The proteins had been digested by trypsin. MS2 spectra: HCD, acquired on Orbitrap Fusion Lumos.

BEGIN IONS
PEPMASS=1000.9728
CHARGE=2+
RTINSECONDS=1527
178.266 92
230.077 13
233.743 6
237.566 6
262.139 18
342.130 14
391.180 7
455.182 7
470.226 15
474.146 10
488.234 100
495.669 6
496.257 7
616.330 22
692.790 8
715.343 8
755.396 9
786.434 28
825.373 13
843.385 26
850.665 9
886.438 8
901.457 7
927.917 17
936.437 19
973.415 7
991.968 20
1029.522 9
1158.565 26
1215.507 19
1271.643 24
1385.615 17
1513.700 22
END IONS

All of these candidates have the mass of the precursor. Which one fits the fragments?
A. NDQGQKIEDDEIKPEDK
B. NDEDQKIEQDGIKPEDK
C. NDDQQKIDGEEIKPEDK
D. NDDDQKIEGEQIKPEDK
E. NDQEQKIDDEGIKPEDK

Selected: B, NDEDQKIEQDGIKPEDK. Matched b and y ion counts: 9 for A, 17 for B, 9 for C, 9 for D and 11 for E.

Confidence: 99%
Interpreted peaks:
- 488.234: y4
- 786.434: y7
- 1158.565: y10
- 843.385: b7
- 1271.643: y11
- 1513.700: b13
- 616.330: y5
- 991.968: parent-H2O²⁺
- 1215.507: b10
- 262.139: y2
- 1385.615: b12
- 927.917: b16²⁺
- 470.226: y4-H2O
- 342.130: internal PED
- 825.373: b7-H2O
- 230.077: b2
- 474.146: b4
- 755.396: y13-H2O²⁺
- 1029.522: y9
- 886.438: y15²⁺
- 901.457: y8
- 391.180: y3